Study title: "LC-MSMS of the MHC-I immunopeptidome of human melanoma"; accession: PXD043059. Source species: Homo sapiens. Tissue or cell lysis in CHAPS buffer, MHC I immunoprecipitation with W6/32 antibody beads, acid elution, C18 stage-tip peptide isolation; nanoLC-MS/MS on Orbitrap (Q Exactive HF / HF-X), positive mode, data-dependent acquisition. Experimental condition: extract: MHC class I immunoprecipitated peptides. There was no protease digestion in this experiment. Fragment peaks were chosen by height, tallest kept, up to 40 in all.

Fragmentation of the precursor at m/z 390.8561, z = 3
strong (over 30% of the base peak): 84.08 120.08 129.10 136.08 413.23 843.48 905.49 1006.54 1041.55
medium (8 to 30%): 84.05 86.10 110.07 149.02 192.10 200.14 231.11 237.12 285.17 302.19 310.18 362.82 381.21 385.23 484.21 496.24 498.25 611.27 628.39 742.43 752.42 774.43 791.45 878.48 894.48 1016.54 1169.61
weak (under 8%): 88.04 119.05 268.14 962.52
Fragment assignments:
310.18  y2 +KY
381.21  y3 +A
496.24  y4 +D
611.27  y5 +D
285.17  b2 +RQ
413.23  b3 +Q
268.14  b2-17
385.23  a3
84.05  imm(Q-17)
84.08  imm(K-17)
88.04  imm(D)
120.08  imm(F)
136.08  imm(Y)
Potential peptides:
- RQQFDDAKY - 0.99
Mods: none | Elemental formula: C51H75N15O17 | Precursor mass error: -0.1 ppm | Bonds covered: 6 of 8 | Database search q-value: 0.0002 | From protein: PH-interacting protein (PHIP, Q8WWQ0) | Position in protein: 1055-1063 | Observed mass: 1169.546 Da | Residues the ladder does not order: R1-Q2, K8-Y9